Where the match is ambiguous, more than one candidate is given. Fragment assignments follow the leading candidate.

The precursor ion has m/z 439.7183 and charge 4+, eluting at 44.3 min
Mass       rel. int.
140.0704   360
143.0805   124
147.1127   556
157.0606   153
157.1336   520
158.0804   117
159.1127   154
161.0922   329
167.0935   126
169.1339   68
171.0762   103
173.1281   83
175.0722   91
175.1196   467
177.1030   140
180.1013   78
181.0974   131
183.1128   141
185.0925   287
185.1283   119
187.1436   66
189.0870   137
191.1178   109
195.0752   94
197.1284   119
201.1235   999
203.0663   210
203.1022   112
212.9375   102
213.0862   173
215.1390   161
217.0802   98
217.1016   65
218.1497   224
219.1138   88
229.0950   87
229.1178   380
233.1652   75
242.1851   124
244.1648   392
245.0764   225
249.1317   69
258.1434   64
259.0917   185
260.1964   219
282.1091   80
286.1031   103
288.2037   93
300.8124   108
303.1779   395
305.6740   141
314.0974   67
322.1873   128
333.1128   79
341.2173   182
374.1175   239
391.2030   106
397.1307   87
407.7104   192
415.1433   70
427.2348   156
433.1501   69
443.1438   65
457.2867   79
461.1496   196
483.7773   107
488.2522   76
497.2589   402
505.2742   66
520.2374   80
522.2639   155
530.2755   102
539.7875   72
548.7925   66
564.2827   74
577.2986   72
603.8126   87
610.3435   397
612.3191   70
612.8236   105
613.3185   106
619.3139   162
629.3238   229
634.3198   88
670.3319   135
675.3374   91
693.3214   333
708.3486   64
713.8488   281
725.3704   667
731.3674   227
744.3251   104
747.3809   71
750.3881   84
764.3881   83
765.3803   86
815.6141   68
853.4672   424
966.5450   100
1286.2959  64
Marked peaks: 175.1196 [y1], 303.1779 [y2], 497.2589 [y3], 249.1317 [y3^2], 610.3435 [y4], 305.6740 [y4^2], 725.3704 [y5], 853.4672 [y6], 427.2348 [y6^2], 966.5450 [y7], 483.7773 [y7^2], 612.8236 [y9^2], 670.3319 [y10^2], 713.8488 [y11^2], 229.1178 [b2], 708.3486 [y5-17], 539.7875 [y8-17^2], 603.8126 [y9-18^2], 201.1235 [a2], 374.1175 [int. DEE], 461.1496 [int. SDEE]
Rank 1: VETSDEEIKDLH[+57.0215]QR (good)
PTMs: carbamidomethylation on H12 | Elemental formula: C72H118N22O29 | Theoretical neutral mass: 1754.8435 Da | Explained intensity: 35% | Backbone bonds with an ion: 11 of 13

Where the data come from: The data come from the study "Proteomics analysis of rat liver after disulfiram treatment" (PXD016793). This sample is of Rattus norvegicus origin. Sample conditions: strain: Sprague-Dawley; material: liver; treatment: disulfiram; dose: 100 mg/kg body weight; medium: standard diet; time: 12 weeks. The proteins had been digested by trypsin. Measured on Q Exactive (HCD).